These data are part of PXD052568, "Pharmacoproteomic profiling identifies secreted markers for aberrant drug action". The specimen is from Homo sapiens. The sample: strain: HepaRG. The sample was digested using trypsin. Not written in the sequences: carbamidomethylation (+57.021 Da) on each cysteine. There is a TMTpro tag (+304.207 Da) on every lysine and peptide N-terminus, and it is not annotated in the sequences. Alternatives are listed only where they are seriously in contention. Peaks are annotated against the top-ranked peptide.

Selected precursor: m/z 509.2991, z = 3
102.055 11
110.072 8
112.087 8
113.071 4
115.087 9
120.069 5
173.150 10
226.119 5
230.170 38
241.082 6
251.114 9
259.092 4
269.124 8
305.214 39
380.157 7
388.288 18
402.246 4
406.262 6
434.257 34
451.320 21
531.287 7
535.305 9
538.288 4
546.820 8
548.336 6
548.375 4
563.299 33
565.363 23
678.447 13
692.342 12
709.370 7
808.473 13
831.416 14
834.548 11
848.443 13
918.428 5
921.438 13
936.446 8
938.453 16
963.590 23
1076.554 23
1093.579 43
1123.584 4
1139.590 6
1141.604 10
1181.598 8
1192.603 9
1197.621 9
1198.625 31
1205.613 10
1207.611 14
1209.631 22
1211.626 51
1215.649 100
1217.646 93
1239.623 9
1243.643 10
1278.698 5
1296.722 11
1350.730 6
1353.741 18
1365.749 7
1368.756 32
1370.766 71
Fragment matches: 102.055 [immonium E], 112.087 [immonium R-NH3], 305.214 [intact tag], 406.262 [a1], 434.257 [b1], 451.320 [y1], 535.305 [a2], 538.288 [b6 2+], 546.820 [y6 2+], 548.336 [y2-NH3], 563.299 [b2], 565.363 [y2], 678.447 [y3], 692.342 [b3], 831.416 [b4-NH3], 834.548 [y4], 848.443 [b4], 963.590 [y5]
Best candidate: EEERLNK
Probability: 99%
Next best: n/a
Formula: C53[13C]14H114N14[15N]4O21; Precursor mass error: -0.2 ppm; Intensity explained: 26%; Cleavages seen: 6 of 6; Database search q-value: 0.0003; Species: Homo sapiens; Order taken from the database: none